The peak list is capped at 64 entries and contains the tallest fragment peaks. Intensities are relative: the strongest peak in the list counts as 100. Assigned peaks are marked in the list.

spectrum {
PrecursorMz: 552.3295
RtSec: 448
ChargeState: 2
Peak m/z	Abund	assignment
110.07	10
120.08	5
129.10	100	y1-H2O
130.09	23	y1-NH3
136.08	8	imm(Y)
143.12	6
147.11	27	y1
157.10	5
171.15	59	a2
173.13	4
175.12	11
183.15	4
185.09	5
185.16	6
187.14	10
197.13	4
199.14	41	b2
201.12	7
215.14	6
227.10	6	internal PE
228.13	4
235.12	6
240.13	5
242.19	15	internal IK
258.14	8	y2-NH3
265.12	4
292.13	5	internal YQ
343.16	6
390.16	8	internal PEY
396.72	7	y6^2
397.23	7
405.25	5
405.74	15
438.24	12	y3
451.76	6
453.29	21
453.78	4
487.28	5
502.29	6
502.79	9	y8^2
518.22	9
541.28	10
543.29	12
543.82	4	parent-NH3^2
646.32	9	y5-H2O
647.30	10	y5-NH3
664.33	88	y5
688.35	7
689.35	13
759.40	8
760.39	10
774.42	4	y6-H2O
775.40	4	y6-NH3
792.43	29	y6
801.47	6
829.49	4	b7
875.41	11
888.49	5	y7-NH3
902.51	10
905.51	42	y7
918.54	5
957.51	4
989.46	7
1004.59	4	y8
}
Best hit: VVIKPEYQK
Conf.: strong, 90%
Formula: C52H86N12O14
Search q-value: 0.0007
Protein: Polyamine N-acetyltransferase 1 (PAA1, Q12447)
Location: 108-116
Observed mass: 1102.644 Da
Cleavage: one end was not made by the enzyme
Order taken from the database: P5-E6

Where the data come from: organism=Saccharomyces cerevisiae. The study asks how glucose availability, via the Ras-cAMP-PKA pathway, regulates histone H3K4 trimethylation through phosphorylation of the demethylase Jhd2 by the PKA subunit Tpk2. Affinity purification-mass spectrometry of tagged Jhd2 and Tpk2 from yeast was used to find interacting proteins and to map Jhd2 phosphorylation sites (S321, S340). The proteins had been digested by trypsin. MS instrument: Q Exactive HF | fragmentation: HCD.